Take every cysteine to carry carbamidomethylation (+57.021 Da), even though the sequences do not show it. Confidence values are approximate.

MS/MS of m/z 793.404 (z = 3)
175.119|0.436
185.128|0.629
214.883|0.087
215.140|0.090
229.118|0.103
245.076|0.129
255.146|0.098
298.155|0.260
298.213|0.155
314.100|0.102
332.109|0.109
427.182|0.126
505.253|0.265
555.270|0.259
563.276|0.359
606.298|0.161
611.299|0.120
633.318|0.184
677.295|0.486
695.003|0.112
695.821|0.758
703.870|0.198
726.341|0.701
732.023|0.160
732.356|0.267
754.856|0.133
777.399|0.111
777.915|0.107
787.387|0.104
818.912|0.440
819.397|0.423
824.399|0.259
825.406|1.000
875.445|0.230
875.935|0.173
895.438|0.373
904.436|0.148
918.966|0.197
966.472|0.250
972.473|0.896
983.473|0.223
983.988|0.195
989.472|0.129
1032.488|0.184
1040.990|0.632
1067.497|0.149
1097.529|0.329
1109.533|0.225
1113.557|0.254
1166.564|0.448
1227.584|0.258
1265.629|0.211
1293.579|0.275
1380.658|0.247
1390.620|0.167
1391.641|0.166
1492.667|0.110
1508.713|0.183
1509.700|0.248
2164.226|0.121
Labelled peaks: 825.406 [y7]; 972.473 [y8]; 726.341 [y6]; 1040.990 [y18++]; 185.128 [b2]; 1166.564 [y10]; 818.912 [y14++]; 175.119 [y1]; 563.276 [y5]; 1097.529 [y19++]; 555.270 [y9++]; 1113.557 [b10]; 1380.658 [y12]; 875.445 [y15++]; 1109.533 [y9]; 983.473 [y17++]; 1265.629 [y11]; 703.870 [b13++]; 918.966 [y16++]; 1032.488 [y18-NH3++]; 633.318 [y11++]; 1508.713 [y13]; 298.213 [b3]; 754.856 [y13++]; 245.076 [int. DE]; 611.299 [b6-H2O]; 777.399 [b14++]; 332.109 [int. DES]; 787.387 [precursor-H2O+++]; 229.118 [int. ID]; 314.100 [int. DES-H2O]
Ranked matches: {"ALIDESIKQDVGHFVYSSVDR": "99%"}
Monoisotopic mass: 2377.1914 Da | Explained intensity: 60%

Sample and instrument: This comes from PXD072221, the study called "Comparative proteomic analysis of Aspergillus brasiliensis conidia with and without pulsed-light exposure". The sample material stems from Aspergillus brasiliensis CBS 101740. The sample: strain: CBS 101740; material: conidia; treatment: pulsed light; dose: 1.24 J/cm2. Protease: trypsin. Spectrometer: Q Exactive HF.